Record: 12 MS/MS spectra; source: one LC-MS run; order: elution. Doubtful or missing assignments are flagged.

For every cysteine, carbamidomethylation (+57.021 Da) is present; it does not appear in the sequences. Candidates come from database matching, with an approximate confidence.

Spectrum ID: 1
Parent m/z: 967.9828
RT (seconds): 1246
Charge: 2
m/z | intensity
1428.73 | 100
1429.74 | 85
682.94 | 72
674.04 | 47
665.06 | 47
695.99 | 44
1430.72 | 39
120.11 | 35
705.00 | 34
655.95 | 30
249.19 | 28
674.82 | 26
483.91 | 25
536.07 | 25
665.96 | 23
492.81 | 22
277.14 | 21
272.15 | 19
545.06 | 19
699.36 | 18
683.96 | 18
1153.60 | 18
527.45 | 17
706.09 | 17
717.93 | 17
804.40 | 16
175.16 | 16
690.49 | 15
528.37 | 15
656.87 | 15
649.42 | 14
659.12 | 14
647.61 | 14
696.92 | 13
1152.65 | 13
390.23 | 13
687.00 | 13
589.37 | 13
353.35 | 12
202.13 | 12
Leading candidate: NSNLQAMTVNDKNSTGIK
Assignment confidence: 0.60
Lower-ranked matches: anything else (confidence 0.40)
Precursor neutral mass: 1933.951 Da
Labelled peaks: b2 at 202.13 | b12²⁺ at 659.12

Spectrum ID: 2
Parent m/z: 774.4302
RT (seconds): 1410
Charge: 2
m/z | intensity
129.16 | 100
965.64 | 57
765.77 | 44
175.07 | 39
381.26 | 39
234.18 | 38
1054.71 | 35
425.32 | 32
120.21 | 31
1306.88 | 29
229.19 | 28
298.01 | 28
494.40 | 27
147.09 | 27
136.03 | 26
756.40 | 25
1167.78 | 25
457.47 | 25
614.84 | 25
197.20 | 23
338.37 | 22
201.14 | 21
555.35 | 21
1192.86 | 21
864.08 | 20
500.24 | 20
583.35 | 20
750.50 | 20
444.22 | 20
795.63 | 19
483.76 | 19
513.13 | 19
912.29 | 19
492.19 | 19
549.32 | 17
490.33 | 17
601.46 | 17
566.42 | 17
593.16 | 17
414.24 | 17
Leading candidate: KINNITNQGAIFSK
Assignment confidence: 0.99
Precursor error: -0.6 ppm; Bonds covered: 8 of 13; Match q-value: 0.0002; Precursor neutral mass: 1546.846 Da
Labelled peaks: y1 at 147.09 | y2 at 234.18 | y3 at 381.26 | y4 at 494.40 | y7 at 750.50 | y9 at 965.64 | y11 at 1192.86 | y12 at 1306.88 | b5 at 583.35 | b10 at 1054.71 | b11 at 1167.78 | y1-H2O at 129.16 | b3-H2O at 338.37 | b5-NH3 at 566.42 | a5 at 555.35 | prec-H2O²⁺ at 765.77 | immonium F at 120.21

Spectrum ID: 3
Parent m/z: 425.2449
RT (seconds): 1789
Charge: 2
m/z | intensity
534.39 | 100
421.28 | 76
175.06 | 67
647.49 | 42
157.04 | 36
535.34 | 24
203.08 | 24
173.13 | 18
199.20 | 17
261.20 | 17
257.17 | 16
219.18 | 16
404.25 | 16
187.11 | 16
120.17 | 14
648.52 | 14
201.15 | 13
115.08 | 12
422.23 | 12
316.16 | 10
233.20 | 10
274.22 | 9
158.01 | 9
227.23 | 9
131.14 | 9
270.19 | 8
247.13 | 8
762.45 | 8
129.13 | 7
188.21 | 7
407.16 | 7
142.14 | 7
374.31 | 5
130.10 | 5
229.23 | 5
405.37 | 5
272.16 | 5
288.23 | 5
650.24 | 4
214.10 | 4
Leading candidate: SDIIFVR
Assignment confidence: 0.99
Precursor error: -0.4 ppm; Bonds covered: 5 of 6; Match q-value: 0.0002; Precursor neutral mass: 848.475 Da
Labelled peaks: y2 at 274.22 | y3 at 421.28 | y4 at 534.39 | y5 at 647.49 | y6 at 762.45 | b2 at 203.08 | b3 at 316.16 | y1-H2O at 157.04 | y2-NH3 at 257.17 | y3-NH3 at 404.25 | a3 at 288.23 | a2 or y1 at 175.06 | immonium F at 120.17 | y3-NH3+i at 405.37 | y3+i at 422.23 | y4+i at 535.34 | y5+i at 648.52

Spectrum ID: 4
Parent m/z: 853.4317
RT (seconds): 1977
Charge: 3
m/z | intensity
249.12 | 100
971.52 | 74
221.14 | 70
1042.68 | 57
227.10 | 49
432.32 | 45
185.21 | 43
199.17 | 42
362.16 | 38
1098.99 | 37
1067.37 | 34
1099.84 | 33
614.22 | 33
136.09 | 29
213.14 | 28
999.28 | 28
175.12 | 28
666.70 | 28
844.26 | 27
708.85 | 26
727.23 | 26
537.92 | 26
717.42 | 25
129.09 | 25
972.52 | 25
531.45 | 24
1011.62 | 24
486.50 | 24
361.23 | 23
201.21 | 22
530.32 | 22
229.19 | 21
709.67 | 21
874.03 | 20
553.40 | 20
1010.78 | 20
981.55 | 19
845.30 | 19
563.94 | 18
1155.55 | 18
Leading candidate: TFILSAESNHNIIM[Oxidation]PGYTHLQR
Assignment confidence: 0.90
Precursor error: -0.6 ppm; Bonds covered: 7 of 21; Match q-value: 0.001; Precursor neutral mass: 2557.273 Da
Labelled peaks: y1 at 175.12 | y4 at 553.40 | y8 at 971.52 | y8²⁺ at 486.50 | y17²⁺ at 999.28 | y17³⁺ at 666.70 | y18²⁺ at 1042.68 | y19²⁺ at 1098.99 | y20²⁺ at 1155.55 | b2 at 249.12 | b3 at 362.16 | a2 at 221.14 | immonium Y at 136.09 | y8+i at 972.52

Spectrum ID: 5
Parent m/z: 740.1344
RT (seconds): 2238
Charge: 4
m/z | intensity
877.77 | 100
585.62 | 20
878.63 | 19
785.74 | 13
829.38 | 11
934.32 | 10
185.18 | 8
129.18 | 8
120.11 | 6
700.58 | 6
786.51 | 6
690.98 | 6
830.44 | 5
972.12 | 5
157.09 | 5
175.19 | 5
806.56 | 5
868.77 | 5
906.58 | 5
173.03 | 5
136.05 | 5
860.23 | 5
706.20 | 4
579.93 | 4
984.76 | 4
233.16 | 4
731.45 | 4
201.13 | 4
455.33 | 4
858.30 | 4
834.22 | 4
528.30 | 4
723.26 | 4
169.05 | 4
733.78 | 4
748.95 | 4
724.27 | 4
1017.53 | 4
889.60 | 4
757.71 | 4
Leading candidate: EAGTNSSLETTLPSGLQLGTGVRPVSTER
Assignment confidence: 0.90
Precursor error: -0.6 ppm; Bonds covered: 7 of 28; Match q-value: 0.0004; Precursor neutral mass: 2956.508 Da
Labelled peaks: y1 at 175.19 | y13²⁺ at 700.58 | y15²⁺ at 785.74 | y17²⁺ at 877.77 | y17³⁺ at 585.62 | y18²⁺ at 934.32 | y19²⁺ at 984.76 | b2 at 201.13 | y1-H2O at 157.09 | a2 at 173.03 | y24³⁺ or y16²⁺ at 829.38

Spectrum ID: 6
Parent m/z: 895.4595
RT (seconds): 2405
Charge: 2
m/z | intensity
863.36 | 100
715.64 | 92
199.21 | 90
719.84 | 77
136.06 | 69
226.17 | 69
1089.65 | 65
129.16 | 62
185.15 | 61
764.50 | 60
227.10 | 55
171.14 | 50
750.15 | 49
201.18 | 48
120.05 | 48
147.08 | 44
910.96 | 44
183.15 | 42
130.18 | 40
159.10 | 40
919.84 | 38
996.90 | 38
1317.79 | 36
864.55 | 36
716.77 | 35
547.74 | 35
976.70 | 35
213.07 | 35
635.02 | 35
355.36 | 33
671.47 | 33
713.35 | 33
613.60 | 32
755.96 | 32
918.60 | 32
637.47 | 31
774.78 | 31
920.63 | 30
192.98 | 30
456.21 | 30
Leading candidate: SAENADILILNTCSIR
Assignment confidence: 0.90
Precursor error: +0.3 ppm; Bonds covered: 5 of 15; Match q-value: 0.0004; Precursor neutral mass: 1788.904 Da
Labelled peaks: y7 at 863.36 | y8 at 976.70 | y9 at 1089.65 | y11 at 1317.79 | b2 at 159.10 | b5-NH3 at 456.21 | y7+i at 864.55

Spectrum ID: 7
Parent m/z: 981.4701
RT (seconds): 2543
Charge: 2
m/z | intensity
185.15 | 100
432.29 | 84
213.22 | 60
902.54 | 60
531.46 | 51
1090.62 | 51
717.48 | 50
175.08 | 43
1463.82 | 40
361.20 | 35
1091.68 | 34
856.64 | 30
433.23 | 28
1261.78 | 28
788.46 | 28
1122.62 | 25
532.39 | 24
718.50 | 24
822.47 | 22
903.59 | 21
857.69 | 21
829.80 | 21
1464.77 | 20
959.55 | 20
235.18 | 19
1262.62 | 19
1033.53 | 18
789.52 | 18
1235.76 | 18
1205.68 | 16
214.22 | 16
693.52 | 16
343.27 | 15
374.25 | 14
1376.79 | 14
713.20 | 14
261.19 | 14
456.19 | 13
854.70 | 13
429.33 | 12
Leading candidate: YAFDTEIYHEYEIIR
Assignment confidence: 0.90
Precursor error: +2.5 ppm; Bonds covered: 7 of 14; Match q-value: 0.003; Precursor neutral mass: 1960.926 Da
Labelled peaks: y1 at 175.08 | y5 at 693.52 | y6 at 822.47 | y7 at 959.55 | y8 at 1122.62 | y9 at 1235.76 | b2 at 235.18

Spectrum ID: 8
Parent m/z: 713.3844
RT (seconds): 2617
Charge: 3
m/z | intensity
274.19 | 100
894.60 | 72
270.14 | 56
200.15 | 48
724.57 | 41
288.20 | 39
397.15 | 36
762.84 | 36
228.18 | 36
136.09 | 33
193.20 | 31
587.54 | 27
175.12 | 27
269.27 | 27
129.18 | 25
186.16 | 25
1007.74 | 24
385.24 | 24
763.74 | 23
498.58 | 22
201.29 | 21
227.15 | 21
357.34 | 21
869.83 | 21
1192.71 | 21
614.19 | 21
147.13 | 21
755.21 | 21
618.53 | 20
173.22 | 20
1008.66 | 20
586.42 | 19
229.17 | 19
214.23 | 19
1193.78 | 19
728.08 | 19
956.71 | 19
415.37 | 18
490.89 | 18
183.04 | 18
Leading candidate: SSLINVNSMNALGIHVVDVR
Assignment confidence: 0.99
Precursor error: -0.0 ppm; Bonds covered: 8 of 19; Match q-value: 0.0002; Precursor neutral mass: 2137.131 Da
Labelled peaks: y2 at 274.19 | y6 at 724.57 | y8 at 894.60 | y9 at 1007.74 | y11 at 1192.71 | y14²⁺ at 762.84 | y16²⁺ at 869.83 | b3 at 288.20 | b3-H2O at 270.14 | a2 at 147.13 | a6 at 586.42 | y1 or b2 at 175.12 | y11+i at 1193.78

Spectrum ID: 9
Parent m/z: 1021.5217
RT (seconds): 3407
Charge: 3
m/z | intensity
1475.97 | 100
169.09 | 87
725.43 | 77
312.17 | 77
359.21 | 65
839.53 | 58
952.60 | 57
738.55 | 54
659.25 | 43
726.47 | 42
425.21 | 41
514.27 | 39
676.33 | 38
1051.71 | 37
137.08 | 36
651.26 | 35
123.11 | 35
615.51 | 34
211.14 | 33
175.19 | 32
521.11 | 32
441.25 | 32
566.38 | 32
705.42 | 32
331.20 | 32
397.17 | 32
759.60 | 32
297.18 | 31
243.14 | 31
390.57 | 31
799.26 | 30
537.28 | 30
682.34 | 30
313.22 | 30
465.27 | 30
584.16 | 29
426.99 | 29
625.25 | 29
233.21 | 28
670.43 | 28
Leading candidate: INPVEDMPYDENGIPVDIVLNPLGVPSR
Assignment confidence: 0.90
Precursor error: +0.1 ppm; Bonds covered: 7 of 27; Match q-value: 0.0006; Precursor neutral mass: 3061.543 Da
Labelled peaks: y1 at 175.19 | y3 at 359.21 | y7 at 725.43 | y8 at 839.53 | y9 at 952.60 | y10 at 1051.71 | y14 at 1475.97 | y14²⁺ at 738.55 | b2-NH3 at 211.14 | a3 at 297.18 | y7+i at 726.47

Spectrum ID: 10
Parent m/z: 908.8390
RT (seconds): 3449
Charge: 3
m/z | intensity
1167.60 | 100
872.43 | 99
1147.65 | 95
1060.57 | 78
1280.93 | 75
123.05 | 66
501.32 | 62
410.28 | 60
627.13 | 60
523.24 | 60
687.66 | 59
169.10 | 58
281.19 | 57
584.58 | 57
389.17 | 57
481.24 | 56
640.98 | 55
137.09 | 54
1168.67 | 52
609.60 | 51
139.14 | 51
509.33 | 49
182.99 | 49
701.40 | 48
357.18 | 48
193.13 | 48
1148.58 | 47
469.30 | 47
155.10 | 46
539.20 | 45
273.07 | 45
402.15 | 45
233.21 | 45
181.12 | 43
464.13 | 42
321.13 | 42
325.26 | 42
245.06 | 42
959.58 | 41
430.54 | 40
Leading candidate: FIQSVGHLGDILLAISTSGNSLNIVR
Assignment confidence: 0.90
Precursor error: -0.7 ppm; Bonds covered: 9 of 25; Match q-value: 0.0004; Precursor neutral mass: 2723.495 Da
Labelled peaks: y4 at 501.32 | y6 at 701.40 | y8 at 872.43 | y9 at 959.58 | y10 at 1060.57 | y11 at 1147.65 | b3 at 389.17 | b11 at 1167.60 | b11²⁺ at 584.58 | b12²⁺ at 640.98 | a2 at 233.21 | y11+i at 1148.58

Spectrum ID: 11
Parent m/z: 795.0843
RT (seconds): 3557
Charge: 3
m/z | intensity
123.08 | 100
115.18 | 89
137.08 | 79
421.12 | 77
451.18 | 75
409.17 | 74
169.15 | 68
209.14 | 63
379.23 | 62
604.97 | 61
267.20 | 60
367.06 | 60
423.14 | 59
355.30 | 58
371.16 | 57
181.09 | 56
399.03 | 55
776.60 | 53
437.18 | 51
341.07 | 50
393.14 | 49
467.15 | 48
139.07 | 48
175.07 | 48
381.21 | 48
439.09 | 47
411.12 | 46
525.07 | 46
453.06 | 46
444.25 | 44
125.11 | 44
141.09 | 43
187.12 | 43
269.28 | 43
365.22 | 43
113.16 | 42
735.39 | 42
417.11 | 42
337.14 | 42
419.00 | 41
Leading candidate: DM[Oxidation]VQNHLLQILTILTM[Oxidation]DQPK
Assignment confidence: 0.60
Lower-ranked matches: anything else (confidence 0.40)
Precursor neutral mass: 2382.231 Da
Labelled peaks: y6 at 735.39 | b6²⁺ at 371.16 | b10²⁺ at 604.97

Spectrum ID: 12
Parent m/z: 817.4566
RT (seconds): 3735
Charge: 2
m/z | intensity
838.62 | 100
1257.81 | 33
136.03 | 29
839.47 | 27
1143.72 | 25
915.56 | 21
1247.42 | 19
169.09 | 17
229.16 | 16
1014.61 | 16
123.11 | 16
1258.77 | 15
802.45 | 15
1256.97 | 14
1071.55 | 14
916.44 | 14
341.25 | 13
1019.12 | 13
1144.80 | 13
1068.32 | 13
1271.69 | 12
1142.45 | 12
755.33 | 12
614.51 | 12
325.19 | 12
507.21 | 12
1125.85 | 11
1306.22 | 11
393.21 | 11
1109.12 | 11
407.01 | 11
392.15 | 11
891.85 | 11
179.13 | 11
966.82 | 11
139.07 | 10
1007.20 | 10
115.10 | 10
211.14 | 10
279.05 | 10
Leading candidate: IDYVEVINILLDSK
Assignment confidence: 0.90
Precursor error: +0.7 ppm; Bonds covered: 6 of 13; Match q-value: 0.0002; Precursor neutral mass: 1632.899 Da
Labelled peaks: y7 at 802.45 | y8 at 915.56 | y9 at 1014.61 | y10 at 1143.72 | b2 at 229.16 | b3 at 392.15 | b2-H2O at 211.14 | a11 at 1257.81 | immonium Y at 136.03 | y8+i at 916.44 | y10+i at 1144.80

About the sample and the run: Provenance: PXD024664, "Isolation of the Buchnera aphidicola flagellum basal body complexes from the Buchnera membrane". Material from Buchnera aphidicola str. APS (Acyrthosiphon pisum) was analysed. Proteins were cut into peptides with trypsin. Measurements were performed with Orbitrap Fusion as the instrument. Fragments were measured at unit resolution, so match them within 0.5 m/z.